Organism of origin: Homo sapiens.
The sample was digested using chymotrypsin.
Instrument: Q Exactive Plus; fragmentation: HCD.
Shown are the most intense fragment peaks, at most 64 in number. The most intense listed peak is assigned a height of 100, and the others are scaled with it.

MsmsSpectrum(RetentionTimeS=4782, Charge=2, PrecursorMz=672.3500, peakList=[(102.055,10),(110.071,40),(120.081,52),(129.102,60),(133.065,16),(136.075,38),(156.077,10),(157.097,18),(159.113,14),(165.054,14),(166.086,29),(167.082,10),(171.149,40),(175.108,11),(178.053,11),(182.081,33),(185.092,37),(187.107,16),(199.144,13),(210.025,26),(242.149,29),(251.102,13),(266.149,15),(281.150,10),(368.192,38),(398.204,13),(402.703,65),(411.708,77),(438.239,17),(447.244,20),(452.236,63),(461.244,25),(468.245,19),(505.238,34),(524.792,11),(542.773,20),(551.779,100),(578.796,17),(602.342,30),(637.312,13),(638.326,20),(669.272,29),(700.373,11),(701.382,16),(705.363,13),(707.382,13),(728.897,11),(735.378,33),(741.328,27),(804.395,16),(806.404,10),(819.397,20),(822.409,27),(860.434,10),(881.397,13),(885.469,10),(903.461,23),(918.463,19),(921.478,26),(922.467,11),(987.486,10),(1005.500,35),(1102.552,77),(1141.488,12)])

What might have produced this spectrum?
AGIPSVNSLHSVY [0.99]

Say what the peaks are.
182.081 [y1 +Y], 281.150 [y2 +V], 505.238 [y4 +HS], 705.363 [y6 +SL], 819.397 [y7 +N], 918.463 [y8 +V], 1005.500 [y9 +S], 1102.552 [y10 +P], 551.779 [y10 2+], 242.149 [b3 +AGI], 987.486 [y9-H2O], 542.773 [y10-H2O 2+], 398.204 [int(PSVN)], 110.071 [imm. H], 136.075 [imm. Y]

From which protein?
Synapsin-1 (SYN1, P17600), residues 208 to 220.

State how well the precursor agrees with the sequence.
The calculated m/z comes out at 672.3513, for an error of -2.0 ppm.